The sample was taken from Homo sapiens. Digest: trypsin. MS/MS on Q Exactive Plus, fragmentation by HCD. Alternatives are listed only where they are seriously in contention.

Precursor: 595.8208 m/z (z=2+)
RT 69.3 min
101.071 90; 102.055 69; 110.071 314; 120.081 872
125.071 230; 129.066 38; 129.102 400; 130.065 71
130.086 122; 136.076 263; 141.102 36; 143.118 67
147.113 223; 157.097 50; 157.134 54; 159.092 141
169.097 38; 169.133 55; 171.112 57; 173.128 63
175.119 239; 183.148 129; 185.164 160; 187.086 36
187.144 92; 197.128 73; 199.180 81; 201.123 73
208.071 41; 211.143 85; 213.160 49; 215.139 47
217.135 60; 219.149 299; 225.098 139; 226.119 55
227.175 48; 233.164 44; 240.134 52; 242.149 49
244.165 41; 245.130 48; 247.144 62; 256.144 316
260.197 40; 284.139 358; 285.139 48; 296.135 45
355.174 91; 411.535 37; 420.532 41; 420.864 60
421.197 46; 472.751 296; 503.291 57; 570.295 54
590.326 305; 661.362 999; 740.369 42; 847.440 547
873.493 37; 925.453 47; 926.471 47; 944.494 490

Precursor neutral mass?
First m/z − 1.00728, then × 2: 1189.627 Da.

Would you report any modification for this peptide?
None.

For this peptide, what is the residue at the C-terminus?
Residue: arginine (R).

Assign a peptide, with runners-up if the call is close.
VFPWASSLQR
Reliability: 0.99

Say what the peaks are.
101.071 is immonium Q, 120.081 is immonium F, 159.092 is immonium W, 173.128 is int SL-CO, 175.119 is y1, 201.123 is int SL, 217.135 is int FP-CO, 219.149 is a2, 242.149 is int LQ, 245.130 is int FP, 247.144 is b2, 256.144 is int PW-CO, 284.139 is int PW, 355.174 is int PWA, 472.751 is y8²⁺, 503.291 is y4, 590.326 is y5, 661.362 is y6, 847.440 is y7, 944.494 is y8

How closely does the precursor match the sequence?
Calc. m/z 595.8195, error +2.2 ppm.

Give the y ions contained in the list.
y1, y4, y5, y6, y7 and y8.

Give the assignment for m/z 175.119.
That peak, m/z 175.119, is y1: the last residue (R), charge 1+.

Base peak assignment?
The ion at m/z 661.362 is y6, corresponding to the last 6 residues (ASSLQR), charge 1+.